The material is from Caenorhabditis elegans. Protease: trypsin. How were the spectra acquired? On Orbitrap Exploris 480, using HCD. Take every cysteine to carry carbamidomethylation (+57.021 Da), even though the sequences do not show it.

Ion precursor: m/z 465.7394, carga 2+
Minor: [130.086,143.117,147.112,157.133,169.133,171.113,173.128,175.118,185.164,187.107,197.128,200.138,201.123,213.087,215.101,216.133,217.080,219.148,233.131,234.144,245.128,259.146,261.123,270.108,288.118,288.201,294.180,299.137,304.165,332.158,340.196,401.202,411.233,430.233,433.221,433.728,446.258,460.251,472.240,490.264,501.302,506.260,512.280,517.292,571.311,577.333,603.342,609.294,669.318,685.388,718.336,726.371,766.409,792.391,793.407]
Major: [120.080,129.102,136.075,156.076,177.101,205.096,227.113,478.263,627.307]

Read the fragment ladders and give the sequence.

Precursor record: m/z 465.7394 | charge 2+ | neutral mass 929.464 Da.

y series, C-terminal residue first, counted from water plus a proton (19.018):
y1 156.076: +137.058 = H
y2 227.113: +71.037 = A
y3 340.196: +113.083 = L/I
y4 411.233: +71.037 = A
y5 512.280: +101.047 = T
y6 627.307: +115.027 = D
y7 726.371: +99.064 = V
From the last y ion to the intact peptide (MH+): 204.10 = a gap that fits F + G (order open)

b series from the N-terminal end, starting value H+ (1.007):
b2 205.096: +204.089 = a gap that fits F + G (order open)
b3 304.165: +99.069 = V

Putting the steps together: {204.089}VDTALAH. This is not a full sequence. L stands for leucine or isoleucine, which have the same mass.

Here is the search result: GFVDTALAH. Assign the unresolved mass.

204.089 = GF (calculated 204.090)
Whole peptide: calculated 929.461 Da, measured 929.464.

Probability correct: 99%
Fragment matches:
120.080  imm. F
156.076  y1
177.101  a2
187.107  internal-VD-CO
205.096  b2
215.101  internal-VD
217.080  internal-DT
227.113  y2
270.108  internal-DTA-H2O
288.118  internal-DTA
304.165  b3
340.196  y3
401.202  internal-DTAL
411.233  y4
512.280  y5
609.294  y6-H2O
627.307  y6
726.371  y7